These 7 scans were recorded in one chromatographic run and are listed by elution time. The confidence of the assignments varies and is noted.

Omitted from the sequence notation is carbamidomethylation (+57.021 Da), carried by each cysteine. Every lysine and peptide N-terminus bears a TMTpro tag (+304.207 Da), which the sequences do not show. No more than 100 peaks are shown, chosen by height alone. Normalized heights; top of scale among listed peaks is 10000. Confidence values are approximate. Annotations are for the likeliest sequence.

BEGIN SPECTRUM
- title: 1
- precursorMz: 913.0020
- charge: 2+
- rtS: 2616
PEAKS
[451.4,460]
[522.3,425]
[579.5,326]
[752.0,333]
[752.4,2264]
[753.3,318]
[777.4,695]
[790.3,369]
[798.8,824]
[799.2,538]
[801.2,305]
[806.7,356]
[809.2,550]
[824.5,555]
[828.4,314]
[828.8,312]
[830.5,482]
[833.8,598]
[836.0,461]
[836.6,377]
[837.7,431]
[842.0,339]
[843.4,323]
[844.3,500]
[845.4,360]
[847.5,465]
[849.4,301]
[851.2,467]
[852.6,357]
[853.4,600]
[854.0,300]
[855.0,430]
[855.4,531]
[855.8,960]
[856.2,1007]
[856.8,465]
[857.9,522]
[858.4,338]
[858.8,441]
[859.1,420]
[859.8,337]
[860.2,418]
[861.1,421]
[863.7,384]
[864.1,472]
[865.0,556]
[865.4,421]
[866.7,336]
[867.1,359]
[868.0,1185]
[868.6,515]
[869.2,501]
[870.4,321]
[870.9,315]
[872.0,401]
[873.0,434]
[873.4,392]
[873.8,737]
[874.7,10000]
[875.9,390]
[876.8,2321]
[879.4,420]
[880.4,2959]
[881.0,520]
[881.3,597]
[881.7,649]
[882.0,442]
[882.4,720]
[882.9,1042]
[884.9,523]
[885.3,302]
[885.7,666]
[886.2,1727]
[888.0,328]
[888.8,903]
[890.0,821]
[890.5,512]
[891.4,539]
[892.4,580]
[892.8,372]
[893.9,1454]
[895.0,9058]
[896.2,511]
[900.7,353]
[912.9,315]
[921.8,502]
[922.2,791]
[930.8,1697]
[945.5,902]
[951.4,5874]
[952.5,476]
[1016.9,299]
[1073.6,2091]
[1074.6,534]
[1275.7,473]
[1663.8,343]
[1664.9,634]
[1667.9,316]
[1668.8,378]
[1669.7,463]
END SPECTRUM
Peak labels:
579.5: y3 +GAK
777.4: y5 +PT
874.7: y6 +P
945.5: y7 +A
1073.6: y9 +GA
1275.7: y11 +SN(deam)
752.4: b5
880.4: b7 +GA
951.4: b8 +A
753.3: b5 iso1
952.5: b8 iso1
1074.6: y9 iso1
Top hit: SSASN(deam)GAAPPTGAK (almost certain, 98%)
Observed mass: 1823.989 Da

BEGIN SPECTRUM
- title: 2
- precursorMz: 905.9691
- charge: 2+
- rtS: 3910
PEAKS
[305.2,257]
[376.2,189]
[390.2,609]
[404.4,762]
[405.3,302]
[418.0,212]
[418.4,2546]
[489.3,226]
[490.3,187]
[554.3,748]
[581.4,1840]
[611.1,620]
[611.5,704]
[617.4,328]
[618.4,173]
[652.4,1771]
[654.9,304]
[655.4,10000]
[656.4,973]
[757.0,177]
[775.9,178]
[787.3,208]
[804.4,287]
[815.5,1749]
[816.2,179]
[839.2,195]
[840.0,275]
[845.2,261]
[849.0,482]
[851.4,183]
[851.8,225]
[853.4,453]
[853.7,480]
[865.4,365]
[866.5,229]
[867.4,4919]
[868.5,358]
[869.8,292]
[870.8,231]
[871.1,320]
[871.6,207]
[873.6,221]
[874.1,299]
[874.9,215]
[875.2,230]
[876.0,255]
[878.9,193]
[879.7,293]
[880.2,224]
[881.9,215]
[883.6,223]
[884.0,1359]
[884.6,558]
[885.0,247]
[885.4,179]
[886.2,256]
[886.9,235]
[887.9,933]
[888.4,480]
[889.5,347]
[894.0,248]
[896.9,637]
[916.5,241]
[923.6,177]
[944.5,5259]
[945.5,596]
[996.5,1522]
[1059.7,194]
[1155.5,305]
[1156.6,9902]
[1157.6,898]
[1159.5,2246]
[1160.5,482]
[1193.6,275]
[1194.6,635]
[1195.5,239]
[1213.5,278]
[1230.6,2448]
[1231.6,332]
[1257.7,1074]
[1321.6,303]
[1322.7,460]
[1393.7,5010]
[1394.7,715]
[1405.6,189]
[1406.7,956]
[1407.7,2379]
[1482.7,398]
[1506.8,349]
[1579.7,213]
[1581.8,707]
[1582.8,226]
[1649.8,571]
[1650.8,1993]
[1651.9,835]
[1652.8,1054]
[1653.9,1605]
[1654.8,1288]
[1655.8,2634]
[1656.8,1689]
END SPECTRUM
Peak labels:
554.3: y6
655.4: y7 +T
867.4: y9 +PD
996.5: y10 +E
1159.5: y11 +Y
1230.6: y12 +A
1393.7: y13 +Y
418.4: b1 +L
581.4: b2 +Y
652.4: b3 +A
815.5: b4 +Y
944.5: b5 +E
1156.6: b7 +PD
1257.7: b8 +T
1482.7: b11 +PGA
1213.5: y12-NH3
916.5: a5
656.4: y7 iso1
868.5: y9 iso1
945.5: b5 iso1
1157.6: b7 iso1
1160.5: y11 iso1
1231.6: y12 iso1
1394.7: y13 iso1
Top hit: LYAYEPDTPGAGPR (almost certain, 99%)
Observed mass: 1809.924 Da

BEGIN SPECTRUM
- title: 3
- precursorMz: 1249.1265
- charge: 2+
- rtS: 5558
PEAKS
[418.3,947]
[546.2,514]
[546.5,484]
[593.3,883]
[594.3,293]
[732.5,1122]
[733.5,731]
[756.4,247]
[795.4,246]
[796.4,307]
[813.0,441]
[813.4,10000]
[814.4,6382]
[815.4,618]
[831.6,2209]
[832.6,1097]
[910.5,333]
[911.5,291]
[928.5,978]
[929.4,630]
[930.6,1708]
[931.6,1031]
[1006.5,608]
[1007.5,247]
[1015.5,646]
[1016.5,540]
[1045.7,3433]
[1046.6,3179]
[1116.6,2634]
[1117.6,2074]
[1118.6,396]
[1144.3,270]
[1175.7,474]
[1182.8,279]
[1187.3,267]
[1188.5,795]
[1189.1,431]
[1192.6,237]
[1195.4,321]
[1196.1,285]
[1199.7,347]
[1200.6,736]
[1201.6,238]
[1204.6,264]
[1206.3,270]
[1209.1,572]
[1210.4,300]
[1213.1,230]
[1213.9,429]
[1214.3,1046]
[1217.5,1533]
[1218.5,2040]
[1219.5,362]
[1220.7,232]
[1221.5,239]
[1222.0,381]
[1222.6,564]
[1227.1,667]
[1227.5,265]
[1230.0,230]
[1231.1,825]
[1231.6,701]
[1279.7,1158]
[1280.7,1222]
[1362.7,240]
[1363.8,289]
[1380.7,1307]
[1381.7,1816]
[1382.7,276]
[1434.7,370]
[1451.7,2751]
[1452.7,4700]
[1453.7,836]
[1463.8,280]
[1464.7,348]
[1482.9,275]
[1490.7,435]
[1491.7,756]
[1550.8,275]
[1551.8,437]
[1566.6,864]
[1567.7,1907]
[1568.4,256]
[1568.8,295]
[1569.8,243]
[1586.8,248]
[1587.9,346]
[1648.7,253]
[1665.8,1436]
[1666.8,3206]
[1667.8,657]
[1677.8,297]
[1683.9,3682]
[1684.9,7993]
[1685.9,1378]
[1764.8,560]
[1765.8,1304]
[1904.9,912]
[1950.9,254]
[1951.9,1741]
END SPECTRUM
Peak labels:
593.3: y5
756.4: y6 +Y
813.4: y7 +G
928.5: y8 +N(deam)
1015.5: y9 +S
1217.5: y11 +TT
1451.7: y13 +AY
1566.6: y14 +D
1665.8: y15 +V
1764.8: y16 +V
1950.9: y17 +W
418.3: b1 +I
546.5: b2 +Q
732.5: b3 +W
831.6: b4 +V
930.6: b5 +V
1045.7: b6 +D
1116.6: b7 +A
1279.7: b8 +Y
1568.8: b11 +TTS
1683.9: b12 +N(deam)
795.4: y7-H2O
796.4: y7-NH3
910.5: y8-H2O
1200.6: y11-NH3
1434.7: y13-NH3
1648.7: y15-NH3
1363.8: b9-NH3
1463.8: b10-H2O
1464.7: b10-NH3
1550.8: b11-H2O
1551.8: b11-NH3
1380.7: y12 or b9
594.3: y5 iso1
814.4: y7 iso1
832.6: b4 iso1
929.4: y8 iso1
931.6: b5 iso1
1117.6: b7 iso1
1201.6: y11-NH3 iso1
1569.8: b11 iso1
Top hit: IQWVVDAYTTSN(deam)GYPYASR picked at isotope +1 (highly likely, 90%)
Observed mass: 2496.238 Da (M+1 peak)

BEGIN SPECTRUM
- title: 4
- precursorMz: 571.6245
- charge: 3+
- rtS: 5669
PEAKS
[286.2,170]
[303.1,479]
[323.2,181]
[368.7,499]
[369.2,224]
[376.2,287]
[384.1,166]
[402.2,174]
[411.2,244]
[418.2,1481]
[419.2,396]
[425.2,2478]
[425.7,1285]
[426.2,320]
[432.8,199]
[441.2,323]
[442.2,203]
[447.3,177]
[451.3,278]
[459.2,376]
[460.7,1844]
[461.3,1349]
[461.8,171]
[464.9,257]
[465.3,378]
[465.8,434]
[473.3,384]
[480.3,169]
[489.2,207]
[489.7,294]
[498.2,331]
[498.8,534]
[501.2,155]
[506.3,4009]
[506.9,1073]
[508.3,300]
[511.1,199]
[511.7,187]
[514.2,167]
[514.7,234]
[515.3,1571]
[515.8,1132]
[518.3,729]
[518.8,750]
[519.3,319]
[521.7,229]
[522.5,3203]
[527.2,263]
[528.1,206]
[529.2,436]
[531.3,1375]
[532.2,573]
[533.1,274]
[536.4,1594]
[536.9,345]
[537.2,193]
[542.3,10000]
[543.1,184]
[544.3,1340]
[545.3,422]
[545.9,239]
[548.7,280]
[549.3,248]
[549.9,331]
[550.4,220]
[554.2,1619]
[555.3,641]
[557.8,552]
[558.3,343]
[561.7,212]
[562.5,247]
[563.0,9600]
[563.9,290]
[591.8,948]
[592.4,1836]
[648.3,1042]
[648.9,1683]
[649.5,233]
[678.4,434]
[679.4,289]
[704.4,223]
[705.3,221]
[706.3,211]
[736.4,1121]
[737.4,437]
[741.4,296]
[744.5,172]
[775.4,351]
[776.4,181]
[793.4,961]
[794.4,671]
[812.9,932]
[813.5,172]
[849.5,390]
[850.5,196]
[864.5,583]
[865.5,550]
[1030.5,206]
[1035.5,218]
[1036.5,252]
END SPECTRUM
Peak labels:
303.1: y3 +GRA
418.2: y4 +D
531.3: y5 +L
678.4: y6 +F
793.4: y7 +D
864.5: y8 +A
554.2: y10^2 +EI
376.2: b1 +A
736.4: b4 +ACE
849.5: b5 +I
460.7: b6^2 +A
1035.5: b7 +D
591.8: b8^2 +F
648.3: b9^2 +L
532.2: y5 iso1
737.4: b4 iso1
850.5: b5 iso1
Top hit: AACEIADFLDGRA (highly likely, 90%)
Observed mass: 1711.852 Da

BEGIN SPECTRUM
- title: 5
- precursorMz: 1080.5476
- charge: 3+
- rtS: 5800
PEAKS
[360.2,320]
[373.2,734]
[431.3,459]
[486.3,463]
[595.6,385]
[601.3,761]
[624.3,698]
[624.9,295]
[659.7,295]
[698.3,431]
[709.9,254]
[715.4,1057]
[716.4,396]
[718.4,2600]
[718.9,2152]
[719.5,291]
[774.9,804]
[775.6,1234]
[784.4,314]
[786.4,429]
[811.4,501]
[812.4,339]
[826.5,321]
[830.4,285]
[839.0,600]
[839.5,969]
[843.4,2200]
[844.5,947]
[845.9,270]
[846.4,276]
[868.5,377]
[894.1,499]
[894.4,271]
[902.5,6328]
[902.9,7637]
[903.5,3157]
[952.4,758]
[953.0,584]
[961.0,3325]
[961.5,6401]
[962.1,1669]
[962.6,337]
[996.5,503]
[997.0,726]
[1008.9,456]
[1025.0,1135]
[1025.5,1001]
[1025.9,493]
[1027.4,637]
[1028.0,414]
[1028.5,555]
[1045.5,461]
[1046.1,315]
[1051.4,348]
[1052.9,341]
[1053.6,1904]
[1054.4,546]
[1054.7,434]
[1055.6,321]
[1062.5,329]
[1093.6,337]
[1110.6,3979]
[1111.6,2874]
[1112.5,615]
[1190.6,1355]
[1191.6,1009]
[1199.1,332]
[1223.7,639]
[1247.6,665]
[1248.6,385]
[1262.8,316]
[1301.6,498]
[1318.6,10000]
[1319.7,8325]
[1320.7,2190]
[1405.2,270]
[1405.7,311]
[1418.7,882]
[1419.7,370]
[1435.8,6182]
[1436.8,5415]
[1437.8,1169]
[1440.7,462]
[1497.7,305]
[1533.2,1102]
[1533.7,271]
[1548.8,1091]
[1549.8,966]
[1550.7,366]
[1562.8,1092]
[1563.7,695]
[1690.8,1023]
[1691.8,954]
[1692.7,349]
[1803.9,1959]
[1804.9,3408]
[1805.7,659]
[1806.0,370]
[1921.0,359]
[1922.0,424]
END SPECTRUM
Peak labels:
360.2: y3 +NAR
431.3: y4 +A
601.3: y6 +GL
715.4: y7 +N
786.4: y8 +A
843.4: y9 +G
1053.6: y11 +PI
1110.6: y12 +G
1223.7: y13 +L
1435.8: y15 +PD
718.4: y15^2
1548.8: y16 +L
774.9: y16^2
839.0: y17^2 +Q
1921.0: y19 +PF
961.0: y19^2
996.5: y20^2 +A
1025.0: y21^2 +G
624.3: b3 +GYV
784.4: b4 +C
1027.4: b6 +EN
1190.6: b7 +Y
1247.6: b8 +G
1318.6: b9 +A
1562.8: b11 +PF
1690.8: b12 +Q
1803.9: b13 +L
902.5: b13^2
1262.8: b21^2
1533.2: b27^2
826.5: y9-NH3
1418.7: y15-NH3
1301.6: b9-NH3
716.4: y7 iso1
844.5: y9 iso1
1054.4: y11 iso1
1111.6: y12 iso1
1191.6: b7 iso1
1248.6: b8 iso1
1419.7: y15-NH3 iso1
1436.8: y15 iso1
1549.8: y16 iso1
1563.7: b11 iso1
1691.8: b12 iso1
1922.0: y19 iso1
Top hit: GYVCENYGAPFQLPDLGPIGANGLANAR picked at isotope +1 (more likely than not, 80%); else GYVCENYGAPFQ(deam)LPDLGPIGANGLANAR (less likely, 15%)
Observed mass: 3238.621 Da (M+1 peak)

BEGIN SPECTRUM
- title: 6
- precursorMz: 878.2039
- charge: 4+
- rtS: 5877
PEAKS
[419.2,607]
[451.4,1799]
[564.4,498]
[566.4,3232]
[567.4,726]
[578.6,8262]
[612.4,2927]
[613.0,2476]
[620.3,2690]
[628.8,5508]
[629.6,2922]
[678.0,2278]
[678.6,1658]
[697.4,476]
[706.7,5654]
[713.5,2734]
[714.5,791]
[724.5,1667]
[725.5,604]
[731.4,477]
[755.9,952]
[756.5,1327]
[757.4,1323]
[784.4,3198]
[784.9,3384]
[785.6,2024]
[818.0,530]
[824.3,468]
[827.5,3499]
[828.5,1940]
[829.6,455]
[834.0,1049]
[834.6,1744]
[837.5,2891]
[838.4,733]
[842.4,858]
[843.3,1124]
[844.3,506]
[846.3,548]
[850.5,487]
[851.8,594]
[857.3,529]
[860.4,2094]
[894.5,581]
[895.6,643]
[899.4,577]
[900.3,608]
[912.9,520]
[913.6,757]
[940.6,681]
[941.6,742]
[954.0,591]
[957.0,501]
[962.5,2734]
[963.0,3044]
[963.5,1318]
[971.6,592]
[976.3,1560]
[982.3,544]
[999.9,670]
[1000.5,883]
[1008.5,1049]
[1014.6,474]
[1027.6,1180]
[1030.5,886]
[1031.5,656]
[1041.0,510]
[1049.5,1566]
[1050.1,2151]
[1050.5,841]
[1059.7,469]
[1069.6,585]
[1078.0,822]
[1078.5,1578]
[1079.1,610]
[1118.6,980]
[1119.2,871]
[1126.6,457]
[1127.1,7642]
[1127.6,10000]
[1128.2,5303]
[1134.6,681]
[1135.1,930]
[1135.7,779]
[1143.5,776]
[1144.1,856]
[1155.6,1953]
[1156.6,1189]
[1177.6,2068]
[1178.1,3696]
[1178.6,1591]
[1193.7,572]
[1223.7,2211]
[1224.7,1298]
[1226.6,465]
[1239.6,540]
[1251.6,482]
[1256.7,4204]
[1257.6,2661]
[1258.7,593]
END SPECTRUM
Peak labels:
451.4: y1 +K
566.4: y2 +D
713.5: y3 +F
827.5: y4 +N
940.6: y5 +I
1027.6: y6 +S
1126.6: y7 +V
1223.7: y8 +P
612.4: y8^2
706.7: y10^2 +GM
784.4: y12^2 +GV
834.0: y13^2 +V
1127.1: y19^2
1177.6: y20^2 +T
724.5: b4
837.5: b5 +I
894.5: b6 +G
1008.5: b7 +N
1155.6: b8 +F
578.6: b8^2
1256.7: b9 +T
628.8: b9^2
971.6: b16^2
1049.5: b18^2 +GV
1078.0: b19^2 +G
1239.6: b9-NH3
962.5: b16-H2O^2
567.4: y2 iso1
714.5: y3 iso1
725.5: b4 iso1
828.5: y4 iso1
838.4: b5 iso1
1156.6: b8 iso1
1224.7: y8 iso1
1257.6: b9 iso1
Top hit: ANSFIGNFTPEDGSTVGVGMPVSINFDK picked at isotope +1 (almost certain, 99%)
Observed mass: 3508.786 Da (M+1 peak)

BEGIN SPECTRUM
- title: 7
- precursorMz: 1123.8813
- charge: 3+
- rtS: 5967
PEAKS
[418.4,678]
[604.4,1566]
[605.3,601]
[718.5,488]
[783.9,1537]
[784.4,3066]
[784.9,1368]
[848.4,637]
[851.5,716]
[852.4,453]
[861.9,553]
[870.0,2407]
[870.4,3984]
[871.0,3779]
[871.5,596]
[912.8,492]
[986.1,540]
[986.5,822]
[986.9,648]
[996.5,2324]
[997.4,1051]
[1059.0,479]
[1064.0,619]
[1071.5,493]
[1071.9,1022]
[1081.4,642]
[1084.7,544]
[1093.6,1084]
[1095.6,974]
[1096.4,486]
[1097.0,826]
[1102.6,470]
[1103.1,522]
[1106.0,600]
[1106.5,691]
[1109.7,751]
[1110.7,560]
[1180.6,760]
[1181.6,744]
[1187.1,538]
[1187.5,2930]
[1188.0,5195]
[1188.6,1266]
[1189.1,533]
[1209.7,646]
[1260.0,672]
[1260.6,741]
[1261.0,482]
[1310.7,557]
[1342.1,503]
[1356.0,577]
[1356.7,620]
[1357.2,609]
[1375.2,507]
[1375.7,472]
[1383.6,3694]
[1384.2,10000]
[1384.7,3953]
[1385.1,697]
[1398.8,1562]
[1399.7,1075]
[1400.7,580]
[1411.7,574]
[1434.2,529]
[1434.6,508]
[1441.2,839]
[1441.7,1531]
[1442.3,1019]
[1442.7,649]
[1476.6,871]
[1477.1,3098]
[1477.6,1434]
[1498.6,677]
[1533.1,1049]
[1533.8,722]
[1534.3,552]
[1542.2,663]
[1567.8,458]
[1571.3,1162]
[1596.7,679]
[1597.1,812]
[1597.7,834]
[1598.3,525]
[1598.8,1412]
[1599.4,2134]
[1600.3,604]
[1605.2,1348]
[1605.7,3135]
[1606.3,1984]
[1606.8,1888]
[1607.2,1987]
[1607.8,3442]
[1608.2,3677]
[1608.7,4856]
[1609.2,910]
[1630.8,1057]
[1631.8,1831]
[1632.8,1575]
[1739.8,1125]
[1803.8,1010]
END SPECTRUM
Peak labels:
851.5: y7
1093.6: y9 +LE
1180.6: y10 +S
784.4: y13^2 +RTE
870.0: y15^2 +GD
1187.5: y20^2
1383.6: y24^2
1476.6: y26^2 +AD
418.4: b1 +L
604.4: b3 +AD
718.5: b5 +GG
996.5: b7 +YD
1109.7: b8 +L
1630.8: b12
1597.7: b26^2
605.3: b3 iso1
852.4: y7 iso1
997.4: b7 iso1
1110.7: b8 iso1
Top hit: LADGGYDLVFCDGDRTESLEYLAESLR picked at isotope +1 (highly likely, 90%)
Observed mass: 3368.622 Da (M+1 peak)

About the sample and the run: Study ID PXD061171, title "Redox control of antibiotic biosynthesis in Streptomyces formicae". Sample: Streptomyces formicae. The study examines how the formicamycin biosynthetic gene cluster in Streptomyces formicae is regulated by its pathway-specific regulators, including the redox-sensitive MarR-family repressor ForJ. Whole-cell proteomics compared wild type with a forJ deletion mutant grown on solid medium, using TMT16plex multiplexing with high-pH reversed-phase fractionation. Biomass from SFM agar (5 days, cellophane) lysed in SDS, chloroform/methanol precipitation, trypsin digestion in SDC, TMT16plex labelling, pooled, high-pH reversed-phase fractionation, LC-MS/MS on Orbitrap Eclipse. Recorded for this sample: material: whole-cell biomass; medium: SFM agar; time: 5 days growth. Digestion of the proteins employed trypsin. Data were collected with CID fragmentation on Orbitrap Eclipse. Fragment m/z values are accurate only to about 0.5.